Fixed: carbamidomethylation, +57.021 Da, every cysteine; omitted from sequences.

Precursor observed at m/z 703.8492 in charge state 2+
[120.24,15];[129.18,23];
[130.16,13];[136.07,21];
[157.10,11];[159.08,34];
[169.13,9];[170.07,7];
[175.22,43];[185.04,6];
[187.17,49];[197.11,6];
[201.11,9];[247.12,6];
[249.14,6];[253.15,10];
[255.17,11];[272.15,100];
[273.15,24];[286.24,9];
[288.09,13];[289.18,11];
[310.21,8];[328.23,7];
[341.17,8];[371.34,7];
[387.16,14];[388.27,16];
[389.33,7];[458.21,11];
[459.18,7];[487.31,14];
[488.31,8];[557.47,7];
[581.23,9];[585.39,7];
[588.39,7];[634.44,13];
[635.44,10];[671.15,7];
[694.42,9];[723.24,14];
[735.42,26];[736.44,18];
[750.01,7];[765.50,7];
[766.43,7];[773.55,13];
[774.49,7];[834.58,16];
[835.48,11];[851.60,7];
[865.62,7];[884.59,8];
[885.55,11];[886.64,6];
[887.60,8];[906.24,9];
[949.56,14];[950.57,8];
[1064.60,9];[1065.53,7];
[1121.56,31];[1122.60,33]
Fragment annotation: {"y1+": 175.22, "y2+": 289.18, "y3+": 388.27, "y4+": 487.31, "y5+": 634.44, "y6+": 735.42, "y7+": 834.58, "y8+": 949.56, "y9+": 1064.60, "y10+": 1121.56, "b2+": 187.17, "b3+": 286.24, "b5+": 458.21, "y1-H2O+": 157.10, "y2-NH3+": 272.15, "y3-NH3+": 371.34, "b2-H2O+": 169.13, "a2+": 159.08, "imm(F)": 120.24, "y7+ isotope": 835.48, "y8+ isotope": 950.57, "y9+ isotope": 1065.53}
Possible peptides:
* DAVGDDVTFVVNR, 99%
Mods: none
Theoretical neutral mass: 1405.6838 Da
Mass error: +0.1 ppm
Matched intensity: 51%

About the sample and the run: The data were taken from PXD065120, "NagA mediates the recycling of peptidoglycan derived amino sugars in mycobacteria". The sample derives from Mycolicibacterium smegmatis. Conditions of this sample: material: whole cells; medium: Middlebrook 7H9; time: mid-exponential phase (OD600 0.8); genotype: wild type. The proteins underwent trypsin digestion. Recorded on Orbitrap Fusion. Expect fragment mass errors of up to 0.5 m/z.